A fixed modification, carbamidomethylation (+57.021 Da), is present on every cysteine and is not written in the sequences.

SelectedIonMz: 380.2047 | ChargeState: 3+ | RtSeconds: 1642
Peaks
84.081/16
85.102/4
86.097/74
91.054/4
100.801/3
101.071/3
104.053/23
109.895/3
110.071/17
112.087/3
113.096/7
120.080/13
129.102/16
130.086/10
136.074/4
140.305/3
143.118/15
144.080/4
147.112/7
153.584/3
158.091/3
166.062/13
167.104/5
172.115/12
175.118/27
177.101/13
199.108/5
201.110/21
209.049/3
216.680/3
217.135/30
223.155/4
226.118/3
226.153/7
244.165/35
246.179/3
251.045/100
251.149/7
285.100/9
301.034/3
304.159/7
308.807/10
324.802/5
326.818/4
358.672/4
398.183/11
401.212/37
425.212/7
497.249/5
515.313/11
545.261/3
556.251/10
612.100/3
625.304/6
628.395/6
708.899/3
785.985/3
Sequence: M(+15.99)HIVAGLPER (very strong)
Modified residues: oxidation on M1 | Calculated monoisotopic mass: 1137.5965 Da | Precursor error: -3.7 ppm | Share of listed intensity explained: 36% | Protein match: Putative N-carbamoyl-D-amino acid hydrolase (NITMOv2_3595, A0A0K2GHA1) | Observed mass: 1137.592 Da
Assigned peaks: 86.097 immonium L/I | 104.053 immonium M | 110.071 immonium H | 112.087 immonium R-NH3 | 158.091 y1-NH3 | 175.118 y1 | 201.110 y3++ | 285.100 b2 | 304.159 y2 | 398.183 b3 | 401.212 y3 | 497.249 b4 | 625.304 b6

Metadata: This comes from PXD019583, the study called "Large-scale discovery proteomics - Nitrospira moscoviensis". The sample was taken from Nitrospira moscoviensis. Experimental condition: run type: fraction series; strain: M-1; genome: NZ_CP011801.1; material: cells; medium: NOB mineral salts medium with nitrite; setting: membrane bioreactor, steady state; extract: soluble protein fraction, high pH reversed-phase fractionated; fraction: high pH fraction 5. The digesting enzyme was trypsin. The mass spectrometer was Q Exactive.